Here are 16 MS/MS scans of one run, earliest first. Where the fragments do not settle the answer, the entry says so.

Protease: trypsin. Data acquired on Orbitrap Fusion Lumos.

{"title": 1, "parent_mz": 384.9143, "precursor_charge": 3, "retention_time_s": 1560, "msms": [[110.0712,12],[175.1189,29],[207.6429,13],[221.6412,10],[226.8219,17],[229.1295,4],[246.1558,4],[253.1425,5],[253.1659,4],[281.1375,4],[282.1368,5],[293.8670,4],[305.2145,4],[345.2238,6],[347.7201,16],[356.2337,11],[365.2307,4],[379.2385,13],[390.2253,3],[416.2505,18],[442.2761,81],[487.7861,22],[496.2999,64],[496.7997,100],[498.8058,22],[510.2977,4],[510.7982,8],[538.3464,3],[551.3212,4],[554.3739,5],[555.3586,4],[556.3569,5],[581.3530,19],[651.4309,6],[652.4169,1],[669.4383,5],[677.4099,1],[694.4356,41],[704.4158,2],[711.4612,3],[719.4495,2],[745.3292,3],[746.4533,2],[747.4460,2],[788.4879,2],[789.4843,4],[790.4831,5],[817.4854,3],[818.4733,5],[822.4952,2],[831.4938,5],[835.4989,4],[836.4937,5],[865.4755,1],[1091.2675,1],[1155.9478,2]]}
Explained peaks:
mz,ion
442.2761,b1
694.4356,b3-NH3
175.1189,y1
581.3530,y5-NH3
347.7201,b3-NH3²⁺
379.2385,precursor-NH3³⁺
110.0712,imm. H
356.2337,b3²⁺
221.6412,b1²⁺
345.2238,y3
555.3586,b2
305.2145,tag ion
246.1558,y2
229.1295,y2-NH3
711.4612,b3
Shortlist:
1. (+304.21)-HLRPVAR (0.99)
Error: -0.1 ppm | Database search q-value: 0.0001 | Residues the ladder does not order: none

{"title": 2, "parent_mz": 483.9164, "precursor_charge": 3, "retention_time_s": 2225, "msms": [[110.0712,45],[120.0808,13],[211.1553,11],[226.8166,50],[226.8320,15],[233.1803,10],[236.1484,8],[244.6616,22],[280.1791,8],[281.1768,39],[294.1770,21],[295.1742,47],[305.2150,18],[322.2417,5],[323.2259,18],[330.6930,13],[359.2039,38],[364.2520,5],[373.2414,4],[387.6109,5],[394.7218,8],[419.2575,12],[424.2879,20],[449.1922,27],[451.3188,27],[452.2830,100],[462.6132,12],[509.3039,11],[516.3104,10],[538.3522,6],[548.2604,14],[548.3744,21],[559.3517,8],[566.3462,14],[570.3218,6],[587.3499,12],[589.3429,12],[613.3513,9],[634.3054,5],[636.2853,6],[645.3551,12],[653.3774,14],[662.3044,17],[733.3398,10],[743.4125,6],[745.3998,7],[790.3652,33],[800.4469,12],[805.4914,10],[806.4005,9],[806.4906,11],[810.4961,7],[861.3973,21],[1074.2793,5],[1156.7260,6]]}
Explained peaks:
mz,ion
452.2830,b1
295.1742,b2²⁺
110.0712,imm. H
359.2039,b4²⁺
790.3652,y8
449.1922,y4
861.3973,y9
424.2879,a1
305.2150,tag ion
662.3044,y6
548.2604,y5
330.6930,b3²⁺
120.0808,imm. F
589.3429,b2
733.3398,y7
394.7218,b5²⁺
Shortlist:
1. (+304.21)-FHAGANVGC(+57.02)GR (0.99)
Error: +0.4 ppm | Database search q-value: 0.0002 | Residues the ladder does not order: G8-R11

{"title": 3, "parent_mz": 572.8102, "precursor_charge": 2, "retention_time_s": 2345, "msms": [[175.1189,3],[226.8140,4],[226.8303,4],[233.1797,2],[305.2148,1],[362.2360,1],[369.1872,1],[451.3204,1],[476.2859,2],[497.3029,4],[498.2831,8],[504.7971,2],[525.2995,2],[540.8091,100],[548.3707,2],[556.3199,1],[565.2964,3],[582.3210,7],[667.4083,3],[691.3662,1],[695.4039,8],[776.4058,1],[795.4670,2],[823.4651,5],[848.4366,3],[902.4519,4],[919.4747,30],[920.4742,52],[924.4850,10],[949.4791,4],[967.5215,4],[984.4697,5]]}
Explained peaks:
mz,ion
540.8091,precursor-CH4SO²⁺
695.4039,b4
582.3210,b3
823.4651,b5
497.3029,a2
175.1189,y1
667.4083,a4
795.4670,a5
525.2995,b2
556.3199,y5-CH4SO
362.2360,b1
305.2148,tag ion
Shortlist:
1. (+304.21)-GYGLQM(+15.99)R (0.90)
Error: +2.4 ppm | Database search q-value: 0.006 | Residues the ladder does not order: none

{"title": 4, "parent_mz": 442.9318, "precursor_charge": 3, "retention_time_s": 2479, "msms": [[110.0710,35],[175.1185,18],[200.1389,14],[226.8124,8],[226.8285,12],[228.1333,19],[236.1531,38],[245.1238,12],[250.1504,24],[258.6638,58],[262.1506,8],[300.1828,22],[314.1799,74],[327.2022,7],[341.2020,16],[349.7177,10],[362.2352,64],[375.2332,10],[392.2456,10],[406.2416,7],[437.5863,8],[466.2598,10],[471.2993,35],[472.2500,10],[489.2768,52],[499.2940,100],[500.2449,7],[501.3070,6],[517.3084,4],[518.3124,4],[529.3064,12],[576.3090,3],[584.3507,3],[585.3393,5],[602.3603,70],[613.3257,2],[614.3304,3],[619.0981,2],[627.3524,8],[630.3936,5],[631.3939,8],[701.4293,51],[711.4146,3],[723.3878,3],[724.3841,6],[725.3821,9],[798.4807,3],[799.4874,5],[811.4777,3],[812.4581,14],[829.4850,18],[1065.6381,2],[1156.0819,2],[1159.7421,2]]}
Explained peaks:
mz,ion
499.2940,y4-H2O
701.4293,y6
110.0710,imm. H
250.1504,y4-H2O²⁺
175.1185,y1
529.3064,b2
392.2456,b1
501.3070,a2
630.3936,y5
517.3084,y4
798.4807,y7
Shortlist:
1. (+304.21)-SHPALTQLR (0.99)
Error: -0.3 ppm | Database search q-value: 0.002 | Residues the ladder does not order: T6-L8

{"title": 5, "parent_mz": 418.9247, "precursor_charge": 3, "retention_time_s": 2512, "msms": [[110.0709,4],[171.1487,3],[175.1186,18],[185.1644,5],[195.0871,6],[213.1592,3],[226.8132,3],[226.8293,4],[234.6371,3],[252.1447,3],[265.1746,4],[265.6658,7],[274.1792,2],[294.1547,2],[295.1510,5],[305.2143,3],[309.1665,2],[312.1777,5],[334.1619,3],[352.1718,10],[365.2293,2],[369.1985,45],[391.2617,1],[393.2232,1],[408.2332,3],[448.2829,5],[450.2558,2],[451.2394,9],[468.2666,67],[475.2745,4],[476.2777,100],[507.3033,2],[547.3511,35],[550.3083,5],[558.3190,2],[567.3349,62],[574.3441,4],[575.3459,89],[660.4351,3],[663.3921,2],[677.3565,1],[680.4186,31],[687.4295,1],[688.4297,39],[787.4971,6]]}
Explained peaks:
mz,ion
476.2777,b2
575.3459,b3
468.2666,y4
567.3349,y5
369.1985,y3
688.4297,b4
547.3511,a3
680.4186,y6
175.1186,y1
352.1718,y3-NH3
451.2394,y4-NH3
195.0871,internal GH
787.4971,b5
185.1644,internal VI-CO
448.2829,a2
295.1510,y2-NH3
312.1777,y2
550.3083,y5-NH3
110.0709,imm. H
213.1592,internal VI
234.6371,y4²⁺
660.4351,a4
305.2143,tag ion
294.1547,internal VGH
558.3190,b3-NH3
663.3921,y6-NH3
450.2558,y4-H2O
391.2617,a1
393.2232,internal VVGH
Shortlist:
1. (+304.21)-NGVIVVGHR (0.99)
Error: -0.5 ppm | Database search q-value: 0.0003 | Residues the ladder does not order: N1-G2

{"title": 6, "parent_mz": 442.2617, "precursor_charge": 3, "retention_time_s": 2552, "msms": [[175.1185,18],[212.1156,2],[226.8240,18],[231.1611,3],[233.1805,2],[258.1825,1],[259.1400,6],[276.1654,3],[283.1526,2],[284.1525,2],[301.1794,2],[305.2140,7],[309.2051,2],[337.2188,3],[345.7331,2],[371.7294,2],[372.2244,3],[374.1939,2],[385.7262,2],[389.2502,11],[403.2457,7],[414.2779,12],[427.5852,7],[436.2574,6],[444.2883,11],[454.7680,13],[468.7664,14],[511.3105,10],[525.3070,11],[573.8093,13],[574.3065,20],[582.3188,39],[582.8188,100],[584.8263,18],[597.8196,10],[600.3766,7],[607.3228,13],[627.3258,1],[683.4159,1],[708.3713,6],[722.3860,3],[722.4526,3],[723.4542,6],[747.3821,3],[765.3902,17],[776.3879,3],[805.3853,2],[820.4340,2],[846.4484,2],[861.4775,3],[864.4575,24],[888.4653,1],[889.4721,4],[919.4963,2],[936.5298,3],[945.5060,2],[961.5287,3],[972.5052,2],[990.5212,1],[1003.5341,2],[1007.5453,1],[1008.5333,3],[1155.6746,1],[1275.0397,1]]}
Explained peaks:
mz,ion
864.4575,y8
175.1185,y1
765.3902,y7
468.7664,b6²⁺
607.3228,y5
389.2502,y3
525.3070,b7²⁺
600.3766,b3-NH3
305.2140,tag ion
403.2457,b5²⁺
259.1400,y2-NH3
436.2574,precursor-H2O³⁺
708.3713,y6
936.5298,b6
231.1611,b1²⁺
276.1654,y2
747.3821,y7-H2O
372.2244,y3-NH3
919.4963,b6-NH3
374.1939,y7-H2O²⁺
846.4484,y8-H2O
309.2051,b3²⁺
Shortlist:
1. (+304.21)-RVGTSMLTR (0.99)
Error: +1.2 ppm | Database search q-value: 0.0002 | Residues the ladder does not order: none

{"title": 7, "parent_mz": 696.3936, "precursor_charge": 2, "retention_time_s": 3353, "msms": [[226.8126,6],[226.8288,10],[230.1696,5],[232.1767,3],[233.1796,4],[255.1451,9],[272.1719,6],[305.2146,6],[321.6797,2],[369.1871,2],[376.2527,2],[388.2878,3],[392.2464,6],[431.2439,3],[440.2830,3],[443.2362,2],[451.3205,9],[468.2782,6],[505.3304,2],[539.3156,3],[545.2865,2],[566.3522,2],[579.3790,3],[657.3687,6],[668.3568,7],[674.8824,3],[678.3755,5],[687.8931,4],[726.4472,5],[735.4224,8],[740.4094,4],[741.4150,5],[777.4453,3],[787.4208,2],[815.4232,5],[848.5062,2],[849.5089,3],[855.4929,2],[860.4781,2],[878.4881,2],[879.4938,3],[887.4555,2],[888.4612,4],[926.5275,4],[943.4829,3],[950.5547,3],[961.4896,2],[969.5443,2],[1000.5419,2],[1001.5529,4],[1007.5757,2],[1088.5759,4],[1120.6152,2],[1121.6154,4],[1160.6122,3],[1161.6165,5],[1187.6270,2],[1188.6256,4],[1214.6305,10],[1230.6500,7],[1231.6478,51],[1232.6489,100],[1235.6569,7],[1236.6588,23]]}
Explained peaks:
mz,ion
255.1451,y2-NH3
735.4224,b4
272.1719,y2
657.3687,y6
305.2146,tag ion
392.2464,b1
369.1871,y3-NH3
887.4555,y8
848.5062,b5
1120.6152,b8
443.2362,y4
1000.5419,y9
505.3304,b2
Shortlist:
1. (+304.21)-SLTELTGNPR (0.90)
Error: -1.0 ppm | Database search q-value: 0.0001 | Residues the ladder does not order: T3-E4, G7-N8, P9-R10

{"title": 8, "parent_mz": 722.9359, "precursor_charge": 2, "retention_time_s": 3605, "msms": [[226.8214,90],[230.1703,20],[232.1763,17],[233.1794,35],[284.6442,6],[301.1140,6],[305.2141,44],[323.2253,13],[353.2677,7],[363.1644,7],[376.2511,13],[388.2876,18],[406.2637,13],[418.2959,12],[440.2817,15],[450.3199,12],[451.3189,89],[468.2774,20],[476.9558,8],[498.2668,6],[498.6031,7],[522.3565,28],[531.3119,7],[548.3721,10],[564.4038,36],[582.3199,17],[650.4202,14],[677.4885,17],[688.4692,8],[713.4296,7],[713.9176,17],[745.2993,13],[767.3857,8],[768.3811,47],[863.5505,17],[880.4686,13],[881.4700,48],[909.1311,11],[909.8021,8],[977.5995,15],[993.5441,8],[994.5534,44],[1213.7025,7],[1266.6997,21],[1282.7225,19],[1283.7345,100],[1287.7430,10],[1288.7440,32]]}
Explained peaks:
mz,ion
451.3189,y1
881.4700,b5
768.3811,b4
994.5534,b6
305.2141,tag ion
564.4038,y2
468.2774,b1
677.4885,y3
582.3199,b2
863.5505,y5
977.5995,y6
440.2817,a1
301.1140,internal NGE
Shortlist:
1. (+304.21)-YNGELIK(+304.21) (0.99)
Error: -0.7 ppm | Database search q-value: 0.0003 | Residues the ladder does not order: G3-E4

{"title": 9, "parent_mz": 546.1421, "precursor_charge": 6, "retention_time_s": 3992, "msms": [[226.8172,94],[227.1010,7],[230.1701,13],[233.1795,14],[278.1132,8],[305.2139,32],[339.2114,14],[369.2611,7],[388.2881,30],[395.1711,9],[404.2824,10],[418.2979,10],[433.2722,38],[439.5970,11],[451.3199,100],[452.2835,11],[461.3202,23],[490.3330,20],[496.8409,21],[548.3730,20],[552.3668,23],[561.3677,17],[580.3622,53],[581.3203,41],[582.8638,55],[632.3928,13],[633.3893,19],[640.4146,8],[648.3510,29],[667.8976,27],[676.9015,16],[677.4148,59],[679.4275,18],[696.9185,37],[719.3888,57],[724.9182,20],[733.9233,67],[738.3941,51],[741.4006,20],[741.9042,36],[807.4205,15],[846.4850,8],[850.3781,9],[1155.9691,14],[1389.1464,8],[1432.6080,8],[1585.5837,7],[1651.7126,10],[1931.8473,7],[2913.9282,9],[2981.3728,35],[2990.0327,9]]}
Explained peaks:
mz,ion
451.3199,y1
733.9233,b9²⁺
582.8638,b6²⁺
580.3622,y2
305.2139,tag ion
667.8976,b8-H2O²⁺
461.3202,b3²⁺
496.8409,b4²⁺
724.9182,b9-H2O²⁺
633.3893,b7²⁺
679.4275,y3
676.9015,b8²⁺
369.2611,b1²⁺
Shortlist:
1. (+304.21)-K(+304.21)IAAGDTSNLGDTSTLADPGVVEK(+304.21) (0.90)
Error: -1.2 ppm | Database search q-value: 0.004 | Residues the ladder does not order: I2-A3, G5-D6, L10-V21

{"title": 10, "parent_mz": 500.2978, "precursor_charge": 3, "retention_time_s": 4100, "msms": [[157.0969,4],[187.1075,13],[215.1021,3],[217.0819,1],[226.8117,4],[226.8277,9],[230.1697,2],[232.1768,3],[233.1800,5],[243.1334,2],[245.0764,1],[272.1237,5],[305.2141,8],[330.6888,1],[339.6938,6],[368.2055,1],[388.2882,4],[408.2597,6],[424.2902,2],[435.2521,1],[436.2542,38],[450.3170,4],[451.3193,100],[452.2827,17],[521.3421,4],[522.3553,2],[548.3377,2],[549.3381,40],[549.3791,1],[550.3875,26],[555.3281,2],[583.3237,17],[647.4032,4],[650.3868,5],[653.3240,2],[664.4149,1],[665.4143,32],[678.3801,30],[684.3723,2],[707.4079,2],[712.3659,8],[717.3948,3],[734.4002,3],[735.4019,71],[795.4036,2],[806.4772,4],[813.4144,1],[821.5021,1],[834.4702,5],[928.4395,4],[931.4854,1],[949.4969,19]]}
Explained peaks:
mz,ion
451.3193,y1
735.4019,b4
549.3381,b2
436.2542,b1
665.4143,y3
678.3801,b3
550.3875,y2
949.4969,b6
187.1075,internal VD-CO
305.2141,tag ion
408.2597,a1
834.4702,b5
650.3868,a3
272.1237,internal GVD
806.4772,a5
157.0969,internal GV
521.3421,a2
647.4032,y3-H2O
215.1021,internal VD
717.3948,b4-H2O
243.1334,internal LE
707.4079,a4
821.5021,y5
931.4854,b6-H2O
Shortlist:
1. (+304.21)-MLEGVDVK(+304.21) (0.99)
Error: -0.4 ppm | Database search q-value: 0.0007 | Residues the ladder does not order: none

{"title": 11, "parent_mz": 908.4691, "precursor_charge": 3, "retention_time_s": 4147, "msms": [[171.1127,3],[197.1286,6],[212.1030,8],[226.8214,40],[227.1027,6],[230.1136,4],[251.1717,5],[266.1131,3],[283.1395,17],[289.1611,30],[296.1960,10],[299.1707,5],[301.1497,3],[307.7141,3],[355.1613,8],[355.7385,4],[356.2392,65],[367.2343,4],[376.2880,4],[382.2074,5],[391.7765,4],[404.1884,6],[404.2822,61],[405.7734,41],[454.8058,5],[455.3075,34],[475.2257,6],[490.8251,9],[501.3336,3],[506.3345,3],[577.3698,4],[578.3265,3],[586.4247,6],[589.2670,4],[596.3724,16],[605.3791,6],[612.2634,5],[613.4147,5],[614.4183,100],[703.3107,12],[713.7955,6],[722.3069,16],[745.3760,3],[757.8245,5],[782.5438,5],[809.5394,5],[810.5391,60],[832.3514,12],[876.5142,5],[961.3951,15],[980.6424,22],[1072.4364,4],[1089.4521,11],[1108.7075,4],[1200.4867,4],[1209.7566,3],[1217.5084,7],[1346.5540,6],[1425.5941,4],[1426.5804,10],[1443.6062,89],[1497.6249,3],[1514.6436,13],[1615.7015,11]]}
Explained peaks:
mz,ion
614.4183,b3
1443.6062,y12
404.2822,b1
810.5391,b5
289.1611,y2
980.6424,b7
283.1395,internal AQT-H2O
722.3069,y12²⁺
961.3951,y8
1514.6436,y13
703.3107,y6
832.3514,y7
1615.7015,y14
1089.4521,y9
296.1960,internal PVV
1426.5804,y12-NH3
355.1613,internal PEQ
212.1030,internal QT-H2O
1217.5084,y10
586.4247,a3
404.1884,y3
1346.5540,y11
475.2257,y4
197.1286,internal PV
227.1027,internal PE
713.7955,y12-NH3²⁺
782.5438,a5
299.1707,internal VAQ
612.2634,internal PEQQE
757.8245,y13²⁺
376.2880,a1
367.2343,internal PVVA
589.2670,y5
230.1136,internal QT
1200.4867,y10-NH3
577.3698,internal PLPVVA
1072.4364,y9-NH3
1108.7075,b8
1425.5941,y12-H2O
301.1497,internal AQT
1497.6249,y13-NH3
1209.7566,b9
501.3336,b2
506.3345,internal PLPVV
171.1127,internal VA
Shortlist:
1. (+304.21)-VPLPVVAQTAPEQQEENNADNR (0.99)
Error: +0.3 ppm | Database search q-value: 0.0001 | Residues the ladder does not order: P4-V5, V6-A7, N21-R22

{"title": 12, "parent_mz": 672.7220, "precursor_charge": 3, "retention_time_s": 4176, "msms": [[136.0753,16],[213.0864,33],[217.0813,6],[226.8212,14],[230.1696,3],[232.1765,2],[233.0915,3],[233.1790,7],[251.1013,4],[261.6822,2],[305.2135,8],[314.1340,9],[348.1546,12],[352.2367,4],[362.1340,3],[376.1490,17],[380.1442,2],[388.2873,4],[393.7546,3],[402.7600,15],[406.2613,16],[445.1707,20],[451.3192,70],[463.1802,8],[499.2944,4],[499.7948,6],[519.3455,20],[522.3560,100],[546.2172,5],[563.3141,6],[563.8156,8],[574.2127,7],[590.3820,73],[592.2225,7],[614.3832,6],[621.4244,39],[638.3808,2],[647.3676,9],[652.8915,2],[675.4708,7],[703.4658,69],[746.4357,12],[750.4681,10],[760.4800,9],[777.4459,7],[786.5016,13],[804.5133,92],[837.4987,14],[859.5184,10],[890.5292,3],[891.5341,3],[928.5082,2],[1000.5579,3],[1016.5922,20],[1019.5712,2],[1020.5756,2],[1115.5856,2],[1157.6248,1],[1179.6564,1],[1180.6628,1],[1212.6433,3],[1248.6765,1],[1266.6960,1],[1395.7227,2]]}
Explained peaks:
mz,ion
522.3560,y2
804.5133,b5
590.3820,b3
451.3192,y1
703.4658,b4
621.4244,y3
213.0864,internal PD
519.3455,b2
1016.5922,b7
376.1490,internal PDY
406.2613,b1
136.0753,imm. Y
837.4987,y5
786.5016,b5-H2O
750.4681,y4
314.1340,internal TPD
463.1802,internal PDYS
305.2135,tag ion
592.2225,internal PDYSE
675.4708,a4
217.0813,internal SE
251.1013,internal YS
1212.6433,y8
1000.5579,y6
362.1340,internal YSE-H2O
233.0915,internal YS-H2O
380.1442,internal YSE
261.6822,y2²⁺
1115.5856,y7
1395.7227,b10
1248.6765,b9-H2O
1180.6628,b8 iso1
1266.6960,b9
1179.6564,b8
Shortlist:
1. (+304.21)-TIAITPDYSEVAK(+304.21) (0.99)
Error: +0.3 ppm | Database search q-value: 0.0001 | Residues the ladder does not order: none
Likely interfering peptide: (+304.21)-GGEVVLHEIYYK(+304.21)/3 at m/z 672.39, with y2 614.3832, b4 647.3676, b5 746.4357, y3 777.4459, b6 859.5184, y4 890.5292, y5 1019.5712

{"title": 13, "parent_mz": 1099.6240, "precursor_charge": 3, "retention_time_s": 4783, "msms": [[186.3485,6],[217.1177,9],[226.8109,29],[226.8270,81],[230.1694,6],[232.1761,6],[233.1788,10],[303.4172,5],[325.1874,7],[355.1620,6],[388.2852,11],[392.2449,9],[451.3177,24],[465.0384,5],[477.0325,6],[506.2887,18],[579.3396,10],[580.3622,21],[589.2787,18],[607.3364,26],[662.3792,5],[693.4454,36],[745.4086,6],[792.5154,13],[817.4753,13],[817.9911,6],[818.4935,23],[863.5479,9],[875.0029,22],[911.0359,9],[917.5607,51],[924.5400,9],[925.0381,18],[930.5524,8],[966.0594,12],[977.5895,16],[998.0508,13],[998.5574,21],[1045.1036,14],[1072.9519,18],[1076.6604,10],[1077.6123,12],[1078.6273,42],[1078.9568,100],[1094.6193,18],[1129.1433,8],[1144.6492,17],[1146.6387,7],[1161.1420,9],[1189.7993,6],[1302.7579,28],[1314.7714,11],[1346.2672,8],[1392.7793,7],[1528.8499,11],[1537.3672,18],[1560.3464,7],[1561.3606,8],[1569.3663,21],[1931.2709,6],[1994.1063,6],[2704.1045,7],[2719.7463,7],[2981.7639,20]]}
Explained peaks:
mz,ion
693.4454,y3
1302.7579,y9
607.3364,b3
451.3177,y1
875.0029,b11²⁺
998.5574,b13²⁺ iso1
580.3622,y2
925.0381,b12²⁺ iso1
506.2887,b2
1144.6492,b8
977.5895,y6
817.4753,b5
998.0508,b13²⁺
792.5154,y4
1076.6604,y7
579.3396,a3
392.2449,b1
924.5400,b12²⁺
863.5479,y5
930.5524,b6
Shortlist:
1. (+304.21)-SNTPILVDGK(+304.21)DVM(+15.99)PEVNAVLEK(+304.21) (0.50)
2. (+304.21)-SNTPIIVDGK(+304.21)DVM(+15.99)PEVNAVLEK(+304.21) (0.50)
I/L variants: identical fragment masses.

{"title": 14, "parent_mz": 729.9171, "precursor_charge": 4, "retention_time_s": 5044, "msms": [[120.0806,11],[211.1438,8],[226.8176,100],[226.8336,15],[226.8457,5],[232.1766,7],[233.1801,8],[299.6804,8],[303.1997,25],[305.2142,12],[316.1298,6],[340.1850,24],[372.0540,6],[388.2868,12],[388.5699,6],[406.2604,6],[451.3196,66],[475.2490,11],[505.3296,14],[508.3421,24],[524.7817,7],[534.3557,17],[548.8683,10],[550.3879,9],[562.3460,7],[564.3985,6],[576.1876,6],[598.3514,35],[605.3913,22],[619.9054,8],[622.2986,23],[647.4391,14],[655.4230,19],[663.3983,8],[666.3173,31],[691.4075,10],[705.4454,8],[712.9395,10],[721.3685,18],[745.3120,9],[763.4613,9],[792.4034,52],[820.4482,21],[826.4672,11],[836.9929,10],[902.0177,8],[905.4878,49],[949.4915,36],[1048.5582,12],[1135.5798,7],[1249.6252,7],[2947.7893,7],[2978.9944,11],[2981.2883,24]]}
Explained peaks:
mz,ion
451.3196,y1
792.4034,b5
905.4878,b6
340.1850,internal PLE
622.2986,b3
655.4230,y7²⁺
721.3685,b4
305.2142,tag ion
120.0806,imm. F
548.8683,y4²⁺
712.9395,y8²⁺
836.9929,y10²⁺
550.3879,y2
763.4613,y9²⁺
619.9054,y6²⁺
Shortlist:
1. (+304.21)-SDDVALPLEFTDAAANK(+304.21)VK(+304.21) (0.99)
Error: -1.1 ppm | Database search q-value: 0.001 | Residues the ladder does not order: S1-D3, P7-E9, N16-K17
Likely interfering peptide: (+304.21)-TVWEEVSGGLDIM(+15.99)K(+304.21)/3 at m/z 730.06, with b2 505.3296, y2 598.3514, b3 691.4075, b4 820.4482, y4 826.4672, b5 949.4915, b6 1048.5582

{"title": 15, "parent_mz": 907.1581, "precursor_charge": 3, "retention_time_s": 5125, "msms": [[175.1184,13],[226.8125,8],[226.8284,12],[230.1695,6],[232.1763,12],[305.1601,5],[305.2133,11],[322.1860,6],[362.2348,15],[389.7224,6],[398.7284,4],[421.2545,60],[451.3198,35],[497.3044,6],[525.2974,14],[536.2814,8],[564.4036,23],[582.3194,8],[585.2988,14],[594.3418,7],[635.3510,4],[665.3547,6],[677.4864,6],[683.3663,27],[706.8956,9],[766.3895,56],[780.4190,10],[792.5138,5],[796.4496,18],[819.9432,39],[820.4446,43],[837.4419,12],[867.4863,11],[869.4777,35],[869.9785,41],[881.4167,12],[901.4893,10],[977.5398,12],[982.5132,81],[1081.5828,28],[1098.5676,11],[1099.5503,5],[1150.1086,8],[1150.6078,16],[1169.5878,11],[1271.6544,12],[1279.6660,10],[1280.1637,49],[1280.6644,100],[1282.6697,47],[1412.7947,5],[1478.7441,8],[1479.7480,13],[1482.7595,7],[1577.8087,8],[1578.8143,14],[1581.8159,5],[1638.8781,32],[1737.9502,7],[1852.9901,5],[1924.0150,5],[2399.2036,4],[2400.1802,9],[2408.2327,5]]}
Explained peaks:
mz,ion
982.5132,b7
421.2545,y3
766.3895,y6
820.4446,y11²⁺ iso1
869.9785,y12²⁺ iso1
819.9432,y11²⁺
869.4777,y12²⁺
1638.8781,y11
1081.5828,b8
683.3663,b4
796.4496,b5
1150.6078,b16²⁺ iso1
362.2348,b1
525.2974,b2
175.1184,y1
881.4167,y7
977.5398,b13²⁺
867.4863,b6
305.2133,tag ion
901.4893,precursor-NH3³⁺
706.8956,y9²⁺
1150.1086,b16²⁺
536.2814,y4
582.3194,b3
1737.9502,y12
322.1860,y2
665.3547,b4-H2O
497.3044,a2
1924.0150,y14
305.1601,y2-NH3
1852.9901,y13
1412.7947,y9
635.3510,y5
Shortlist:
1. (+304.21)-GYGTLADVPEK(+304.21)VDMVDVFR (0.99)
Error: -0.8 ppm | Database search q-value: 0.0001 | Residues the ladder does not order: P9-E10, K11-V12
Likely interfering peptide: (+304.21)-STTWGFNAYSDEYTDLIK(+304.21)/3 at m/z 907.13, with y1 451.3198, y2 564.4036, b3 594.3418, y3 677.4864, b4 780.4190, y4 792.5138, b5 837.4419, b8 1169.5878

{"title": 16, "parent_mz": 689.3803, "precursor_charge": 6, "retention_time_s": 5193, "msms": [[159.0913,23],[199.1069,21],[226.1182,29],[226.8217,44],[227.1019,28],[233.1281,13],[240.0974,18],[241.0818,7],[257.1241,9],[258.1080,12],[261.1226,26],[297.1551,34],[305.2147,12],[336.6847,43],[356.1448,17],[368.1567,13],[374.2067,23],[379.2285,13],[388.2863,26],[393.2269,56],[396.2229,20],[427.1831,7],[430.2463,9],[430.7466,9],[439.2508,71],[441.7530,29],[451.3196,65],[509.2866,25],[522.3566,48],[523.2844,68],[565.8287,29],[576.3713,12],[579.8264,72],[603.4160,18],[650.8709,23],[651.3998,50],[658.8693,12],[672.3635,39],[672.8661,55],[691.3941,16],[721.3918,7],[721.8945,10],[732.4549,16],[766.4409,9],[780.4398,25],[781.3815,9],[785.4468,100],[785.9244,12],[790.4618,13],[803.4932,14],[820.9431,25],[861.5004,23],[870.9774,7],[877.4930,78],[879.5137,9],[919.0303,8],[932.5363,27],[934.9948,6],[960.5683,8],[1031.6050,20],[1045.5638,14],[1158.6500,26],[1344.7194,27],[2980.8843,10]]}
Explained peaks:
mz,ion
785.4468,b4
877.4930,y5
579.8264,b7²⁺
439.2508,y5²⁺
523.2844,b6²⁺
451.3196,y1
393.2269,b4²⁺
672.8661,b8²⁺
651.3998,y3
522.3566,y2
336.6847,b3²⁺
672.3635,b3
297.1551,internal PQA
441.7530,b5²⁺
226.1182,internal PQ
227.1019,internal PE
1344.7194,b8
1158.6500,b7
261.1226,internal PY
780.4398,y4
820.9431,b11²⁺
374.2067,internal IPY
159.0913,imm. W
199.1069,internal PE-CO
396.2229,internal PQAV
603.4160,internal GLK(+304.21)
240.0974,internal EQ-H2O
356.1448,internal PEE
732.4549,internal GLK(+304.21)E
691.3941,internal K(+304.21)EE
1045.5638,b6
790.4618,internal K(+304.21)EEV
233.1281,internal PY-CO
305.2147,tag ion
258.1080,internal EQ
721.8945,b9²⁺ iso1
430.7466,y5-H2O²⁺ iso1
257.1241,internal QQ
430.2463,y5-H2O²⁺
919.0303,y11²⁺
721.3918,b9²⁺
427.1831,internal PEEA
934.9948,b13²⁺
Shortlist:
1. (+304.21)-THEIPYIWPQAVEQQVAGLK(+304.21)EEVPEEAK(+304.21) (0.99)
Error: -3.1 ppm | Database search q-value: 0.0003 | Residues the ladder does not order: T1-E3, Q10-A11, V12-E13, Q14-A17, G18-V23